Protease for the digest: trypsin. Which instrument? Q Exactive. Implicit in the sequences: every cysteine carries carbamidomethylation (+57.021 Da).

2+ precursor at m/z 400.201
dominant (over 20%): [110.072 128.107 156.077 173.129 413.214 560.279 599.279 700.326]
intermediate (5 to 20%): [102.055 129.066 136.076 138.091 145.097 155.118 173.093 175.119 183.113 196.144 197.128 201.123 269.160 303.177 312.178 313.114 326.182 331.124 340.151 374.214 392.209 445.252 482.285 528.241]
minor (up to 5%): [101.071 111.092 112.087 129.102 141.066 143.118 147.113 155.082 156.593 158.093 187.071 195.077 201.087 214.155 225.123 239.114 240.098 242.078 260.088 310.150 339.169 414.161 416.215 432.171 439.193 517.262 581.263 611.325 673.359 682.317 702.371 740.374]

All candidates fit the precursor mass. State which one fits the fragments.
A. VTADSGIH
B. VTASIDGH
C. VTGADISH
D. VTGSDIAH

VTADSGIH, candidate A.

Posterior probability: 99%
Annotated peaks:
m/z 110.072: immonium H
m/z 145.097: int(TA-CO)
m/z 155.082: int(TA-H2O)
m/z 156.077: y1+
m/z 173.093: int(TA)
m/z 173.129: a2+
m/z 183.113: b2-H2O+
m/z 187.071: int(AD)
m/z 201.123: b2+
m/z 242.078: int(DSG-H2O)
m/z 260.088: int(DSG)
m/z 269.160: y2+
m/z 326.182: y3+
m/z 331.124: int(ADSG)
m/z 413.214: y4+
m/z 528.241: y5+
m/z 581.263: y6-H2O+
m/z 599.279: y6+
m/z 682.317: y7-H2O+
m/z 700.326: y7+